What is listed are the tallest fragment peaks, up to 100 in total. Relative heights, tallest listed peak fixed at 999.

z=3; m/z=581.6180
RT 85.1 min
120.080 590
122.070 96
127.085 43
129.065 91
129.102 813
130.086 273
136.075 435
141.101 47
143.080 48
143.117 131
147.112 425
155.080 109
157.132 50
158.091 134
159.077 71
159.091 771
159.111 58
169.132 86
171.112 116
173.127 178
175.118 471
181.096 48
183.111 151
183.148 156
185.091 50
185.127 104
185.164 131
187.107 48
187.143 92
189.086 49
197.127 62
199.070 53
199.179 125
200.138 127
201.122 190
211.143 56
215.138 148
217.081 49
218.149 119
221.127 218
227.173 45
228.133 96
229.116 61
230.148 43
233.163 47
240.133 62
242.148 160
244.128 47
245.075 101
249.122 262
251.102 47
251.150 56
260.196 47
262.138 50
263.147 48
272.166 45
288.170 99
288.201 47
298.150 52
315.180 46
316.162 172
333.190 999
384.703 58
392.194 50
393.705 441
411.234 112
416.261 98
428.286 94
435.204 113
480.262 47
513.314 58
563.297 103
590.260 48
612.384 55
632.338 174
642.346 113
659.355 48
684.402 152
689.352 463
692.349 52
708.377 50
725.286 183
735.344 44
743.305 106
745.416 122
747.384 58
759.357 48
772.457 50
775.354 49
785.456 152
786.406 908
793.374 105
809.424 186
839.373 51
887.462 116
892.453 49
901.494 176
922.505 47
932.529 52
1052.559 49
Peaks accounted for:
* 175.118 = y1
* 288.201 = y2
* 416.261 = y3
* 632.338 = y5
* 689.352 = y6
* 786.406 = y7
* 393.705 = y7^2+
* 887.462 = y8
* 743.305 = b6
* 158.091 = y1-17
* 384.703 = y7-18^2+
* 725.286 = b6-18
* 839.373 = b7-17
* 120.080 = imm. F
Proposed peptide: C[Trioxidation]KSQFTITPGSEQIR (likely, 75%)
Neutral mass: 1741.832 Da

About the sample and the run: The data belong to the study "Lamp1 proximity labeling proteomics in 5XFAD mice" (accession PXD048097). The sample under study is from Mus musculus. Conditions of this sample: treatment: proximity labeling with Lamp1 bait. Digestion was done with trypsin. Instrument: Q Exactive, HCD.